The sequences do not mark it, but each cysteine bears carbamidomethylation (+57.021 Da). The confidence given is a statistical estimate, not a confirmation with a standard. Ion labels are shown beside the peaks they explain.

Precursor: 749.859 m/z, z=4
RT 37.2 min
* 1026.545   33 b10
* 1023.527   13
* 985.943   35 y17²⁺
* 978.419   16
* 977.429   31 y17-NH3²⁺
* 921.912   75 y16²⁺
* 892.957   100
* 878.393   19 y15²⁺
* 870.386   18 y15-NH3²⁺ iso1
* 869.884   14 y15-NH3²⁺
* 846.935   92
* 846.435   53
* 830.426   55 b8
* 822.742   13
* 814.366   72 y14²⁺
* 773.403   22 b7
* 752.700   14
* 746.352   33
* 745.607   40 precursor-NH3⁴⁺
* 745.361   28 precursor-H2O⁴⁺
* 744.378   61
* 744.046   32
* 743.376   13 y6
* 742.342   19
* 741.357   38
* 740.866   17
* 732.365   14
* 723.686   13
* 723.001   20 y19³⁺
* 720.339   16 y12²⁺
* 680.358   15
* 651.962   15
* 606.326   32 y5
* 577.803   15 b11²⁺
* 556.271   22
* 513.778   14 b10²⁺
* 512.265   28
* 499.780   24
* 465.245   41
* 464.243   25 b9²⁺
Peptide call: LSSKEDLGPVQSQGMDSYSMLHPQFSK (confidence 90%)
Molecular formula: C129H202N34O44S2 | Monoisotopic mass: 2995.4056 Da | Share of listed intensity explained: 46% | Precursor neutral mass: 2995.407 Da | Residues the ladder does not order: L1-L7, G14-M15, D16-L21, P23-K27

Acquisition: Experimental condition: run type: standard. Fragment ions were generated by HCD. The peptides are synthetic standards.